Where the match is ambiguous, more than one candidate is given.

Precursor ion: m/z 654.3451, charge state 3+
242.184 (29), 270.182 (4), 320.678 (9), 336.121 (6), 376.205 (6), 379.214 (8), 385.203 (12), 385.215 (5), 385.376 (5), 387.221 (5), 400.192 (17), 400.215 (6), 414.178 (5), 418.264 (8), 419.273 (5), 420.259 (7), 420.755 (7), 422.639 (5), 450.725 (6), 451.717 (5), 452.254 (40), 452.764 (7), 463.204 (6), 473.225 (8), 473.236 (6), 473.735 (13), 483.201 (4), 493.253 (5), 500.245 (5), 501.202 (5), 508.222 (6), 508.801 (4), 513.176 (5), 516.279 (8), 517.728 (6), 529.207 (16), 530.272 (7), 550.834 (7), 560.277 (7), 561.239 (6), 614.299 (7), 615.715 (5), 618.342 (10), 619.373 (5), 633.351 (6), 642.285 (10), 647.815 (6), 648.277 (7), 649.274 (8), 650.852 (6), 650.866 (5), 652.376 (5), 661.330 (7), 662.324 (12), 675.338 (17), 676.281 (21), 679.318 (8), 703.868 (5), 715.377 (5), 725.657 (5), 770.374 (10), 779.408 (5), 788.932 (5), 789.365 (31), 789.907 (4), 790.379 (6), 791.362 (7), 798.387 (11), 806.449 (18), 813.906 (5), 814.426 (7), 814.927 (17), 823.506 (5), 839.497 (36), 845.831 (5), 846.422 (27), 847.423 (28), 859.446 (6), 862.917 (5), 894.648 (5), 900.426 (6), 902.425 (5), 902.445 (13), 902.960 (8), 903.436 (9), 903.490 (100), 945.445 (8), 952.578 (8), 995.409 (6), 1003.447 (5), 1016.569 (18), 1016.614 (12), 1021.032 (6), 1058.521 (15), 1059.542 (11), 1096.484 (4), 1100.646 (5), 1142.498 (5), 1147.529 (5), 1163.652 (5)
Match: (+57.02)-VLDFEHFLPM(+15.99)LQTVAK (prob. 80%)
Annotated peaks:
| m/z | ion |
|---|---|
| 242.184 | a2 |
| 270.182 | b2 |
| 385.203 | b3 |
| 400.215 | internal QTVA |
| 414.178 | internal FEH |
| 418.264 | y4 |
| 452.254 | y8(2+) |
| 473.225 | b7(2+) |
| 508.801 | y9(2+) |
| 650.852 | y11(2+) |
| 661.330 | b5 |
| 715.377 | y12(2+) |
| 798.387 | b6 |
| 806.449 | y7 |
| 813.906 | b13-18(2+) |
| 814.426 | y14-64(2+) |
| 839.497 | y8-64 |
| 846.422 | y14(2+) |
| 902.960 | y15(2+) |
| 903.490 | y8 |
| 945.445 | b7 |
| 952.578 | y9-64 |
| 1016.569 | y9 |
| 1058.521 | b8 |
| 1163.652 | y10 |

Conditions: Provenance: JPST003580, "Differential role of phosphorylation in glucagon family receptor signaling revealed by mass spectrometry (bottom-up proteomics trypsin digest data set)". The specimen is from Homo sapiens. The sample: strain: FreeStyle 293-F; material: cells; treatment: vehicle (DMSO); time: 10 min. Enzymatic digestion was performed using trypsin.